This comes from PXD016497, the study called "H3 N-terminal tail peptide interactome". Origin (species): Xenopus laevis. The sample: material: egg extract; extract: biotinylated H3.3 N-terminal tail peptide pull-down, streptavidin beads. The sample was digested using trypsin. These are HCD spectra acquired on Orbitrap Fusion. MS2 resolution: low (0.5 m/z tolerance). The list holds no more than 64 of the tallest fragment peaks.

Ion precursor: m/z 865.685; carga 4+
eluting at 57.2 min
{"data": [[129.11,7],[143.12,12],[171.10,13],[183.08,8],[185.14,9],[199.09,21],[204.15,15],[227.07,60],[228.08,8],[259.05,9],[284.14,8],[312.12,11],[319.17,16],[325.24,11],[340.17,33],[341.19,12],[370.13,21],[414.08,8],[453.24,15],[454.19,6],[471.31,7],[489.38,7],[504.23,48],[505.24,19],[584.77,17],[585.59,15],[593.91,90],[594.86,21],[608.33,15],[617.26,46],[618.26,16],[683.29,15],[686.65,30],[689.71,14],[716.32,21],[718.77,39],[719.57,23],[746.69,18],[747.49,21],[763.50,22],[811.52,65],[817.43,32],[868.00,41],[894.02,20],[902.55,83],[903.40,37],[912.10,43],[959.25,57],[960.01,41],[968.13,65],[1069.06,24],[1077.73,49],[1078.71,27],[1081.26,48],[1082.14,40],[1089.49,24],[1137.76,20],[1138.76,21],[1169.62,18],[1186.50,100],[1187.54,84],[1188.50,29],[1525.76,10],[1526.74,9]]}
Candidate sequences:
1) AVLGNKEHQSENGQEISLPELPSGQTVIGQDGK: 0.90
Modified residues: none
Molecular formula: C146H239N43O54
Calculated mass: 3458.7278 Da
Explained intensity: 54%
Bond coverage: 17 of 32
Peak labels: 129.11 (y1-H2O); 143.12 (a2); 171.10 (b2); 204.15 (y2); 284.14 (b3); 319.17 (y3); 489.38 (b9^2); 504.23 (y5); 505.24 (y5 M+1); 593.91 (y12^2); 617.26 (y6); 618.26 (y6 M+1); 683.29 (b13^2); 716.32 (y7); 746.69 (b14^2); 763.50 (y15^2); 811.52 (b15^2); 817.43 (y8); 868.00 (b16^2); 902.55 (b17-H2O^2); 968.13 (b18^2); 1081.26 (b20^2); 1089.49 (y11); 1137.76 (b21^2); 1169.62 (y12-NH3); 1186.50 (y12); 1187.54 (y12 M+1); 1525.76 (y15); 1526.74 (y15 M+1)